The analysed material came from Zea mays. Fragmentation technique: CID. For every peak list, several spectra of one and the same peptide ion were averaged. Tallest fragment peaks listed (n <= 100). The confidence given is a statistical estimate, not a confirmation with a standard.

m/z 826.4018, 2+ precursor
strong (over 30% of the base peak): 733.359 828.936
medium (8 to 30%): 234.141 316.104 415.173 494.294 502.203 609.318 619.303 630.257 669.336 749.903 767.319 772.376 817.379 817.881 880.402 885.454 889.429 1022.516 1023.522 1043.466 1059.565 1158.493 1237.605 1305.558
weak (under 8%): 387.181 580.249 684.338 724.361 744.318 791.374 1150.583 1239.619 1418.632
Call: ADEVSQHIYDFISK
Probability correct: 99%
Mods: none; Molecular formula: C74H110N18O25; Explained intensity: 68%; Order taken from the database: A1-D2, S13-K14
Fragment ions:
| m/z | ion |
|---|---|
| 234.141 | y2 |
| 494.294 | y4 |
| 609.318 | y5 |
| 772.376 | y6 |
| 885.454 | y7 |
| 1022.516 | y8 |
| 1150.583 | y9 |
| 1237.605 | y10 |
| 619.303 | y10 2+ |
| 733.359 | y12 2+ |
| 316.104 | b3 |
| 415.173 | b4 |
| 502.203 | b5 |
| 630.257 | b6 |
| 767.319 | b7 |
| 880.402 | b8 |
| 1043.466 | b9 |
| 1158.493 | b10 |
| 1305.558 | b11 |
| 1418.632 | b12 |
| 724.361 | y12-H2O 2+ |
| 744.318 | b13-H2O 2+ |
| 387.181 | a4 |
| 817.379 | p-H2O 2+ |
| 817.881 | p-NH3 2+ |
| 1023.522 | y8 isotope |